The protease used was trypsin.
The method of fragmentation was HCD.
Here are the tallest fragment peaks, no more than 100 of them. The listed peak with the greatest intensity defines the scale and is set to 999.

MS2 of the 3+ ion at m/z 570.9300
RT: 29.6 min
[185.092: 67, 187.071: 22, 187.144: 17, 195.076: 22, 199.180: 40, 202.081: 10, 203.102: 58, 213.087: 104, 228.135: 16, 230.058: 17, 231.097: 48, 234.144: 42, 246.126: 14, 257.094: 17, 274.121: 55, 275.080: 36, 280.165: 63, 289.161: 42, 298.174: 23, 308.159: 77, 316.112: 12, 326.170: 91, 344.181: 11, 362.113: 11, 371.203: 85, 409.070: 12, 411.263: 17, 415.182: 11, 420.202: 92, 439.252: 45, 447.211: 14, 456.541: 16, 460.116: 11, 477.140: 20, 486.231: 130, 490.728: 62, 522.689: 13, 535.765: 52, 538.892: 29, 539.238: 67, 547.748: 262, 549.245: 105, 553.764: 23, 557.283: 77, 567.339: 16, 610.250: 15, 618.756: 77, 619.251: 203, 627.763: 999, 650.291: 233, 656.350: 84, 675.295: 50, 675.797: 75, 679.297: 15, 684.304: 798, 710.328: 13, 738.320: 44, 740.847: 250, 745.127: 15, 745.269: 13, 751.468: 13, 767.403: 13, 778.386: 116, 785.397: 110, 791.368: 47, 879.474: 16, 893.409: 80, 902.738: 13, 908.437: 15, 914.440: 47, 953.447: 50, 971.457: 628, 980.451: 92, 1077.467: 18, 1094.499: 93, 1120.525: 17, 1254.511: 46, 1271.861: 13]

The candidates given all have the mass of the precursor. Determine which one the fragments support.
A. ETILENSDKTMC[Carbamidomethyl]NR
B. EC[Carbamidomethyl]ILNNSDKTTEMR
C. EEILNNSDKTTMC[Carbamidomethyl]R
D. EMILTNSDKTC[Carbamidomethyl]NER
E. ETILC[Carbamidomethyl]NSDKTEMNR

ETILC[Carbamidomethyl]NSDKTEMNR, choice E.

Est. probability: 99%
Peak identities:
ion	m/z
y10^2	627.763
y11^2	684.304
y9^2	547.748
y12^2	740.847
y5	650.291
y10-NH3^2	619.251
y6	778.386
y4	549.245
b2-H2O	213.087
y3	420.202
y8	980.451
b3-H2O	326.170
y7	893.409
y10-H2O^2	618.756
y11-NH3^2	675.797
y9-NH3^2	539.238
y8^2	490.728
a2	203.102
int. LC[Carbamidomethyl]	274.121
y11-H2O^2	675.295
b2	231.097
y13^2	791.368
y10	1254.511
b4-H2O	439.252
y2	289.161
int. C[Carbamidomethyl]N	275.080
int. C[Carbamidomethyl]NSD	477.140
y9-NH3	1077.467
y11^3	456.541
y7^2	447.211
int. LC[Carbamidomethyl]-CO	246.126
int. C[Carbamidomethyl]NS	362.113
b3	344.181
int. NS	202.081
Another precursor seems to contribute: AVGEEVWHSK, charge 2, m/z 571.29; its peaks: b3 228.135, y2 234.144, y3 371.203, y4 557.283, y5 656.350, y6 785.397, y7 914.440, y8 971.457